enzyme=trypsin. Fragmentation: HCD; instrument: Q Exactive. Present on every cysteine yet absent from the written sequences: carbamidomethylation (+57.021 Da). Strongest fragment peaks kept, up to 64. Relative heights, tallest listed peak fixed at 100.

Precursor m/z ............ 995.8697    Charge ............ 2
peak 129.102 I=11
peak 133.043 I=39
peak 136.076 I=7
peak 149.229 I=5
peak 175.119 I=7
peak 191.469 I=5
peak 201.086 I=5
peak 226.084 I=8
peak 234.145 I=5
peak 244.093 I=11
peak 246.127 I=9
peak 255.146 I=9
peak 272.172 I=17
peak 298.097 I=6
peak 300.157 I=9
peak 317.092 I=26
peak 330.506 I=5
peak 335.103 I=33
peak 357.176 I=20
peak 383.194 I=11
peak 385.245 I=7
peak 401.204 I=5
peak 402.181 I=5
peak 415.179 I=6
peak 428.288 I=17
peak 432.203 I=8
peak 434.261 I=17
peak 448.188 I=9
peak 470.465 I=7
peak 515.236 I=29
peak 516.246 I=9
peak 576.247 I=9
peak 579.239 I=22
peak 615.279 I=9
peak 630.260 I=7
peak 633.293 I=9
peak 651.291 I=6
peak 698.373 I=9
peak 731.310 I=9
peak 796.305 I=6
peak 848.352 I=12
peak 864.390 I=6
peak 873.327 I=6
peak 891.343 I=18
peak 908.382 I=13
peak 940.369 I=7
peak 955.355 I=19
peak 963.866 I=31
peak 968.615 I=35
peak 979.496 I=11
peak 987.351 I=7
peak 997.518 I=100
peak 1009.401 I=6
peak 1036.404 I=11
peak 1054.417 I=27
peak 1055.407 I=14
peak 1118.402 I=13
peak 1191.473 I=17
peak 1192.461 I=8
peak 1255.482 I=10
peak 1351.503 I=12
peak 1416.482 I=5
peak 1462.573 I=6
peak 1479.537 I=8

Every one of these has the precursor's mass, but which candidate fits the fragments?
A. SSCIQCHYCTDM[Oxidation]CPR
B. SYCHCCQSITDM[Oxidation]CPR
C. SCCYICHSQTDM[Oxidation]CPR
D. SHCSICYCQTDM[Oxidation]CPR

SSCIQCHYCTDM[Oxidation]CPR, candidate A. Ion types: b and y; matched: 12 for A, 5 for B, 4 for C and 4 for D.

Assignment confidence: almost certain
Peak identities: imm. C(cam) = 133.043; imm. Y = 136.076; y1 = 175.119; y2-NH3 = 255.146; y2 = 272.172; b3-H2O = 317.092; b3 = 335.103; CIQ internal = 402.181; y3-NH3 = 415.179; y3 = 432.203; b4 = 448.188; b5 = 576.247; y4 = 579.239; b7 = 873.327; y7-CH4SO = 891.343; y7 = 955.355; p-NH3++ = 987.351; b8 = 1036.404; y8-CH4SO = 1054.417; y8 = 1118.402; y9-CH4SO = 1191.473; y9 = 1255.482; y10-CH4SO = 1351.503